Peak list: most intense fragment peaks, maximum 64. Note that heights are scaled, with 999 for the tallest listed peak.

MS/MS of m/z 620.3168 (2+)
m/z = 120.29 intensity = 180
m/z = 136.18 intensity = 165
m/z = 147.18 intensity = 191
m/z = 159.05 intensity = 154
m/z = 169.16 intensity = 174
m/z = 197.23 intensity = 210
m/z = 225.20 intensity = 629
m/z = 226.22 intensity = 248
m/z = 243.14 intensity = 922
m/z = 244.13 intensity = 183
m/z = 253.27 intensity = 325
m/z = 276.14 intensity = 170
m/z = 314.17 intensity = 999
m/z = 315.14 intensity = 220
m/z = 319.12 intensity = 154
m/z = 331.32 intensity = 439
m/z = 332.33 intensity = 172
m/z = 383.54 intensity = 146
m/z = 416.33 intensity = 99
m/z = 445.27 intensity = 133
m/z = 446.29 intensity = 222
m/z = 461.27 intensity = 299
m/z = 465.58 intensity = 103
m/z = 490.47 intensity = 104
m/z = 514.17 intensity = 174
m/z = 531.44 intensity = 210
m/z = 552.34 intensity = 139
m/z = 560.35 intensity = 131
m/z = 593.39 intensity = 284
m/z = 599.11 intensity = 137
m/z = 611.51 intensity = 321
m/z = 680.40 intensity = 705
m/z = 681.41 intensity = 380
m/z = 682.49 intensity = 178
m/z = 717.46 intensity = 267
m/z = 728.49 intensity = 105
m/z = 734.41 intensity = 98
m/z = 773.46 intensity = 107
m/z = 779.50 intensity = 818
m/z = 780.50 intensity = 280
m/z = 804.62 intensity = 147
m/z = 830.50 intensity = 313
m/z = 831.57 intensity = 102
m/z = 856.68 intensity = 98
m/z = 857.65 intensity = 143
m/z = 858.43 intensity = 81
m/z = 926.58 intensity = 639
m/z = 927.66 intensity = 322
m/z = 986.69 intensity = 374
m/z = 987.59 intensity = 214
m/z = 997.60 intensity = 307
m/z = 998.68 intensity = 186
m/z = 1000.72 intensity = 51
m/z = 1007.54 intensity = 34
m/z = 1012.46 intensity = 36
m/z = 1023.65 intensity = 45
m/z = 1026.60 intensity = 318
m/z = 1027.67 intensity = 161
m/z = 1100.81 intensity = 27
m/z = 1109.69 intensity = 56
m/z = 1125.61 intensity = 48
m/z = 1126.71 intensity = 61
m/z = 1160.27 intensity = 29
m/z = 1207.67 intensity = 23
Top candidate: [+42.0106]-AEAFVSFGLEK (99%)
PTMs: acetylation on the N-terminus; Calculated mass: 1238.6183 Da; Error: +0.6 ppm; Backbone bonds with an ion: 9 of 10; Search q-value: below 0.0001
Fragment assignments: 147.18 [y1]; 225.20 [b2-H2O]; 243.14 [b2]; 276.14 [y2]; 314.17 [b3]; 446.29 [y4]; 461.27 [b4]; 490.47 [y9-H2O++]; 560.35 [b5]; 593.39 [y5]; 611.51 [prec-H2O++]; 680.40 [y6]; 681.41 [y6 isotope]; 779.50 [y7]; 780.50 [y7 isotope]; 926.58 [y8]; 927.66 [y8 isotope]; 997.60 [y9]; 998.68 [y9 isotope]; 1109.69 [y10-NH3]; 1126.71 [y10]

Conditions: Organism of origin: Arabidopsis thaliana. Conditions of this sample: material: seedlings; time: 10 days old. Peptides were produced with trypsin as the protease. MS/MS acquired on Orbitrap Fusion. MS2 resolution: low (0.5 m/z tolerance).